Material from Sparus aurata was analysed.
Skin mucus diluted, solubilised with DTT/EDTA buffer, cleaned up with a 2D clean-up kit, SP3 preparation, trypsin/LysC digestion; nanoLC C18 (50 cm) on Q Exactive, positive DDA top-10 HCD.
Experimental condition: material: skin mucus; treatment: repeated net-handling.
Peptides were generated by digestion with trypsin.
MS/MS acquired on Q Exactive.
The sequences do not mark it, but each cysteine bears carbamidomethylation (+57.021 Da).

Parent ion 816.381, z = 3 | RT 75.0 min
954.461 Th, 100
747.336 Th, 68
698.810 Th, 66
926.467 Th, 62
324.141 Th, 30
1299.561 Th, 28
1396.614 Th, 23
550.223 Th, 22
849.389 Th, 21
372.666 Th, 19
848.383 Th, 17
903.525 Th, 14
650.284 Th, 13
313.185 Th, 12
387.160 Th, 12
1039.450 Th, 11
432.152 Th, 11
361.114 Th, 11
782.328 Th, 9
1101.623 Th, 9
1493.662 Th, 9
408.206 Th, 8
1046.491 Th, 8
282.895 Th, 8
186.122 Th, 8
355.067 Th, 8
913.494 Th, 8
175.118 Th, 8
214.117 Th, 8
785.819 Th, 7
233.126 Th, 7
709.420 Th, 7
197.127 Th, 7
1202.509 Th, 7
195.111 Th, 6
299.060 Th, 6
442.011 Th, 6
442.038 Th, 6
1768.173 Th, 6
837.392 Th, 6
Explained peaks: 195.111 -> PP internal; 324.141 -> b_5(2+); 372.666 -> b_6(2+); 387.160 -> b_3; 408.206 -> y_4; 550.223 -> b_4; 650.284 -> y_12(2+); 698.810 -> y_13(2+); 747.336 -> y_14(2+); 837.392 -> y_8; 926.467 -> a_8; 954.461 -> b_8; 1039.450 -> y_10; 1202.509 -> y_11; 1299.561 -> y_12; 1396.614 -> y_13; 1493.662 -> y_14
Matches:
- RDDYPPPLPPPYSDNESVSSSK (99%)
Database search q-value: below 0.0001; Protein: Lipolysis stimulated lipoprotein receptor (lsr, A0A671Y9D8); Residues: 589-610; Protein's organism: Sparus aurata; Neutral mass: 2446.121 Da; Order taken from the database: R1-D3, P7-L8, S13-D14, N15-V18, S19-K22